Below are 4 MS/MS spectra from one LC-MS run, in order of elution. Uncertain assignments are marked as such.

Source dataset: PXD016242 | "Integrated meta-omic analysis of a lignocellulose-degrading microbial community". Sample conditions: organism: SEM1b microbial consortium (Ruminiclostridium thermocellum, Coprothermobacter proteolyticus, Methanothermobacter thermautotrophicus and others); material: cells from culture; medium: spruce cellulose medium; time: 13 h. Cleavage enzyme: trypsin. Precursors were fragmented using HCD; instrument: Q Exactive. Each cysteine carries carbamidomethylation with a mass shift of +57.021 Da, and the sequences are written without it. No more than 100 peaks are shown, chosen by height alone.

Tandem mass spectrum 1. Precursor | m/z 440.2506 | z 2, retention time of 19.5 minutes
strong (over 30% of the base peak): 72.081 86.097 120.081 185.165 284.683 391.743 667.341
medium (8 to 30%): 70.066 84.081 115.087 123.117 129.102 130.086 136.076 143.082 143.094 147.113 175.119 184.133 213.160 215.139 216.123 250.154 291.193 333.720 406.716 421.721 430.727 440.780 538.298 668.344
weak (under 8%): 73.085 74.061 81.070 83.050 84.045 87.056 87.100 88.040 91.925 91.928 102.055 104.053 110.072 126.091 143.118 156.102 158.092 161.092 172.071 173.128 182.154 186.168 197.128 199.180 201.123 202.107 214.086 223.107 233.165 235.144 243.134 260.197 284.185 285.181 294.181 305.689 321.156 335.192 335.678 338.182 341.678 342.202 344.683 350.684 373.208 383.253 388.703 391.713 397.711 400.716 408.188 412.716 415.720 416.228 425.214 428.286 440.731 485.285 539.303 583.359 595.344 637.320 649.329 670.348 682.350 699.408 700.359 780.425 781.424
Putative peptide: VLELSYR [95%]
Mods: none
Molecular formula: C40H66N10O12
Calculated monoisotopic mass: 878.4862 Da
Intensity explained: 41%
From protein: ATPase AAA-2 domain protein (Cthe_1789, A3DGD1)
Protein positions: 86-92
Species: Acetivibrio thermocellus
What each peak is:
| m/z | ion |
|---|---|
| 175.119 | y_1 |
| 338.182 | y_2 |
| 425.214 | y_3 |
| 538.298 | y_4 |
| 667.341 | y_5 |
| 780.425 | y_6 |
| 213.160 | b_2 |
| 342.202 | b_3 |
| 158.092 | y_1-17 |
| 321.156 | y_2-17 |
| 408.188 | y_3-17 |
| 649.329 | y_5-18 |
| 185.165 | a_2 |
| 72.081 | imm(V) |
| 84.045 | imm(E-18) |
| 86.097 | imm(L/I) |
| 102.055 | imm(E) |
| 136.076 | imm(Y) |
| 73.085 | imm(V) 13C |
| 87.100 | imm(L/I) 13C |
| 186.168 | a_2 13C |
| 539.303 | y_4 13C |
| 668.344 | y_5 13C |
| 781.424 | y_6 13C |

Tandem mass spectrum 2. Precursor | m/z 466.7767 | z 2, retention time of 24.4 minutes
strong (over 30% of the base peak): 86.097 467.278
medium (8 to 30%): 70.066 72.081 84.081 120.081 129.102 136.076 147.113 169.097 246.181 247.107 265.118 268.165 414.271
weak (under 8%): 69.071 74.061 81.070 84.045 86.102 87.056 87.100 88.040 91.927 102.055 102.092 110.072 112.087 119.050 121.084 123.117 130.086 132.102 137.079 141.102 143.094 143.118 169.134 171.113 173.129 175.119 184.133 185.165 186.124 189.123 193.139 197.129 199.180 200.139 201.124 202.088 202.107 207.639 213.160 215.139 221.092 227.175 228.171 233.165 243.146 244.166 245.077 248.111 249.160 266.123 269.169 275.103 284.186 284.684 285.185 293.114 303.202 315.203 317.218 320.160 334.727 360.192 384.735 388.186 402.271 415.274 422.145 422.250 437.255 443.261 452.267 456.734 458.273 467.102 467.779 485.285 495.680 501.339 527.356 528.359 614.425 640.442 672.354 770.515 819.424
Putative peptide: EYLIPAVK [95%]
Mods: none
Molecular formula: C45H73N9O12
Calculated monoisotopic mass: 931.5379 Da
Intensity explained: 64%
From protein: Ribosome maturation factor RimM (rimM, A0A1H2YMP3)
Protein positions: 142-149
Species: Tepidimicrobium xylanilyticum
What each peak is:
| m/z | ion |
|---|---|
| 147.113 | y_1 |
| 246.181 | y_2 |
| 317.218 | y_3 |
| 414.271 | y_4 |
| 207.639 | y_4(2+) |
| 527.356 | y_5 |
| 640.442 | y_6 |
| 293.114 | b_2 |
| 129.102 | y_1-18 |
| 130.086 | y_1-17 |
| 228.171 | y_2-18 |
| 275.103 | b_2-18 |
| 388.186 | b_3-18 |
| 102.055 | a_1 |
| 265.118 | a_2 |
| 141.102 | int. PA-28 |
| 143.118 | int. AV-28 |
| 169.097 | int. PA |
| 171.113 | int. AV |
| 199.180 | int. LI-28 |
| 227.175 | int. LI |
| 268.165 | int. PAV |
| 70.066 | imm(P) |
| 72.081 | imm(V) |
| 84.045 | imm(E-18) |
| 84.081 | imm(K-17) |
| 86.097 | imm(L/I) |
| 136.076 | imm(Y) |
| 87.100 | imm(L/I) 13C |
| 137.079 | imm(Y) 13C |
| 266.123 | a_2 13C |
| 269.169 | int. PAV 13C |
| 415.274 | y_4 13C |
| 528.359 | y_5 13C |
Likely co-fragmented peptide: YGVLVVGVK/2 at m/z 467.29, with b_2 221.092, y_3 303.202, b_3 320.160, y_4 402.271, y_5 501.339, y_6 614.425, y_8 770.515

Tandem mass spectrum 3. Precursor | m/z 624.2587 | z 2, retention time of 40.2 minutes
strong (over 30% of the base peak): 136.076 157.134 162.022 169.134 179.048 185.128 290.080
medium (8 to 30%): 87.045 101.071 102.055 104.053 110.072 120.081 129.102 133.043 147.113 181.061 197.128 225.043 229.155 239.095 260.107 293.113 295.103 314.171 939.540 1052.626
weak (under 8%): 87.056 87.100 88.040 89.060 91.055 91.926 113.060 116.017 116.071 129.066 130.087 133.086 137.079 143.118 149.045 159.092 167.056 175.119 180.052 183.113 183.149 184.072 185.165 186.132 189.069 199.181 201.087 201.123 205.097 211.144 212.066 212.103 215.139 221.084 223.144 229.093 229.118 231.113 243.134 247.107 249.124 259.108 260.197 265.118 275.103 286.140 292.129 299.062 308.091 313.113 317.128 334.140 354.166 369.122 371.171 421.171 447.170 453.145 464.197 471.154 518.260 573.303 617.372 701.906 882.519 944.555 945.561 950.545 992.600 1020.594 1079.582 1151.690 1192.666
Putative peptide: ALEFGMQYEC [80%]
What each peak is:
| m/z | ion |
|---|---|
| 179.048 | y_1 |
| 308.091 | y_2 |
| 471.154 | y_3 |
| 185.128 | b_2 |
| 314.171 | b_3 |
| 518.260 | b_5 |
| 290.080 | y_2-18 |
| 453.145 | y_3-18 |
| 157.134 | a_2 |
| 317.128 | int. GMQ |
| 334.140 | int. EFG |
| 421.171 | int. QYE |
| 464.197 | int. FGMQ |
| 101.071 | imm(Q) |
| 102.055 | imm(E) |
| 104.053 | imm(M) |
| 120.081 | imm(F) |
| 133.043 | imm(C(cam)) |
| 136.076 | imm(Y) |
| 137.079 | imm(Y) 13C |
| 180.052 | y_1 13C |
| 186.132 | b_2 13C |

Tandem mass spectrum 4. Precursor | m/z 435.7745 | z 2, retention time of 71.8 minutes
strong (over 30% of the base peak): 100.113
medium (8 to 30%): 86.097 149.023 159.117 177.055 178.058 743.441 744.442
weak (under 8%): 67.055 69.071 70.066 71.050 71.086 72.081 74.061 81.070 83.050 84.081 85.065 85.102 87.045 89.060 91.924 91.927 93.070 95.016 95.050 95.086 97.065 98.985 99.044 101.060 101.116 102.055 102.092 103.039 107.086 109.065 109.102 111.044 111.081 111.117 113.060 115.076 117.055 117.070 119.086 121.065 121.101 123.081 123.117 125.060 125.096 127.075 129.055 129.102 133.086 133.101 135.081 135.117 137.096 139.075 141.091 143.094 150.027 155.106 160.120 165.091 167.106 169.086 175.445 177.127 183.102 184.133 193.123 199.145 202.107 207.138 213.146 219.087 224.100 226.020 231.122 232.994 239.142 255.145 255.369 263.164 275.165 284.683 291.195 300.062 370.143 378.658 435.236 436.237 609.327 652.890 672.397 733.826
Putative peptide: no reliable match